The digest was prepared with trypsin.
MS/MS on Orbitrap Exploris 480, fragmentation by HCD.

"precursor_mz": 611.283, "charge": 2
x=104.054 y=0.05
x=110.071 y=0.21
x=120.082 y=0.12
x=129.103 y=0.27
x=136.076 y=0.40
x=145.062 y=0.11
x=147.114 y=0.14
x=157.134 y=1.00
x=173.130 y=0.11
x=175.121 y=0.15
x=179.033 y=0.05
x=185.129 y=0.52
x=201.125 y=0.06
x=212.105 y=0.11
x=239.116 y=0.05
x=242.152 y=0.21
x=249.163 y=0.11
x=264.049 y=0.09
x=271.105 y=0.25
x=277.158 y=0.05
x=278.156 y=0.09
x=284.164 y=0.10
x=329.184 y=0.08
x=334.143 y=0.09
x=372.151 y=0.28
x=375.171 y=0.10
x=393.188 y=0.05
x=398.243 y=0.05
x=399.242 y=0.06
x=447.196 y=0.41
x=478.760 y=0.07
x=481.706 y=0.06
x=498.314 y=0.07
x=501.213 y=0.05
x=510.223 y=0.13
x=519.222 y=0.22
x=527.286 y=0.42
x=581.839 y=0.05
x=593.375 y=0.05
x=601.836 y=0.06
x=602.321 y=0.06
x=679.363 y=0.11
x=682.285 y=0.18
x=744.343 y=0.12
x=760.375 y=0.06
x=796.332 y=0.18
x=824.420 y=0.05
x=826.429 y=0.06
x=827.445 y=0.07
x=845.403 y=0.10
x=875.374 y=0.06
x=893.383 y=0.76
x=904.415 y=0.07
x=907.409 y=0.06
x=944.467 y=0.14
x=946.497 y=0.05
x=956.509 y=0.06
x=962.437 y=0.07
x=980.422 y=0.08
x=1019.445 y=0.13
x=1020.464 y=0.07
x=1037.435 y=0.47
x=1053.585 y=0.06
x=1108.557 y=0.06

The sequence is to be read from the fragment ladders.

Neutral precursor mass: 1220.551 Da, from m/z 611.283 at charge 2+.

Series: y; read from: C-terminus; start: water plus a proton (19.018):
y2 271.105: +252.087 = a gap that could be D + H
y3 372.151: +101.046 = T
y4 519.222: +147.071 = F
y5 682.285: +163.063 = Y
y6 796.332: +114.047 = N
y7 893.383: +97.051 = P
y8 980.422: +87.039 = S
y9 1037.435: +57.013 = G
The gap from the last y ion to the whole peptide (MH+) is 184.12, which corresponds to a gap that could be A + L/I

Stepping through the b ions from the N-terminus, beginning from a proton (1.007):
b2 185.129: +184.122 = a gap that could be A + L/I
b3 242.152: +57.023 = G
b4 329.184: +87.032 = S

The steps fix [184.122 Da]GSPNYFT[252.087 Da], where a mass stands for residues that they leave open.

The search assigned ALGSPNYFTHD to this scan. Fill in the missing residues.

184.122 = AL (calculated 184.121)
252.087 = HD (calculated 252.086)
The whole peptide comes to 1220.546 Da, against 1220.551 measured.

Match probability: 0.99
What each peak is:
mz,ion
271.105,y2
372.151,y3
519.222,y4
682.285,y5
796.332,y6
893.383,y7
447.196,y7²⁺
980.422,y8
1037.435,y9
185.129,b2
242.152,b3
329.184,b4
501.213,y4-H2O
875.374,y7-H2O
481.706,y8-H2O²⁺
510.223,y9-H2O²⁺
157.134,a2
145.062,int. GS
212.105,int. PN
239.116,int. TH
375.171,int. PNY
110.071,imm. H
120.082,imm. F
136.076,imm. Y